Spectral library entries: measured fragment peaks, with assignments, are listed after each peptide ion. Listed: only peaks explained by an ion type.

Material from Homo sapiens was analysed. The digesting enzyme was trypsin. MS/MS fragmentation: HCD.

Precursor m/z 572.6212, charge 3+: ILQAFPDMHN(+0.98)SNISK
110.072:8 "imm(H)"
120.082:50 "imm(F)"
129.103:21 "y1-18"
130.087:11 "y1-17"
147.114:14 "y1"
172.109:9 "int QA-28"
185.093:4 "int PD-28"
191.119:14 "int AF-28"
199.182:100 "a2"
200.104:16 "int QA"
213.088:28 "int PD"
216.135:11 "y2-18"
219.114:5 "int AF"
227.176:26 "b2"
234.146:35 "y2"
242.151:20 "int LQ"
253.095:4 "int HN(+0.98)"
269.108:13 "int MH"
313.189:13 "int LQA"
317.111:3 "int N(+0.98)SN"
344.129:6 "int PDM"
347.173:22 "int QAF"
347.230:6 "y3"
355.235:9 "b3"
360.157:8 "int FPD"
384.135:5 "int DMH"
400.701:14 "y7^2"
402.201:3 "int SNIS"
461.272:4 "y4"
466.222:26 "y8^2"
481.190:7 "int PDMH"
523.736:9 "y9^2"
548.307:28 "y5"
563.256:13 "y10-18^2"
563.748:8 "y10-17^2"
596.218:12 "int PDMHN(+0.98)"
645.798:18 "y11^2"
663.335:32 "y6"
681.312:4 "y12^2"
736.341:12 "y13-18^2"
736.835:17 "y13-17^2"
800.395:29 "y7"
931.435:21 "y8"
1046.462:13 "y9"
1125.500:8 "y10-18"
1143.516:47 "y10"
1290.588:5 "y11"
Probability: 0.99

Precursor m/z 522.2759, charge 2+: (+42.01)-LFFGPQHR
110.071:3 "imm(H)"
112.087:1 "imm(R-17)"
120.081:100 "imm(F)"
127.086:2 "int GP-28"
128.107:7 "a1"
155.081:1 "int GP"
156.102:3 "b1"
158.092:2 "y1-17"
175.119:15 "y1"
205.096:1 "int FG"
226.119:1 "int PQ"
269.148:9 "y4^2"
295.149:2 "y2-17"
297.658:11 "y5^2"
303.170:13 "b2"
312.178:7 "y2"
352.165:2 "int FFG"
363.177:2 "int PQH"
371.193:9 "y6^2"
423.209:1 "y3-17"
440.235:4 "y3"
444.726:3 "y7^2"
520.260:2 "y4-17"
537.288:20 "y4"
577.282:6 "y5-17"
594.310:58 "y5"
724.352:3 "y6-17"
741.377:37 "y6"
871.419:1 "y7-17"
888.446:13 "y7"
Probability: 0.99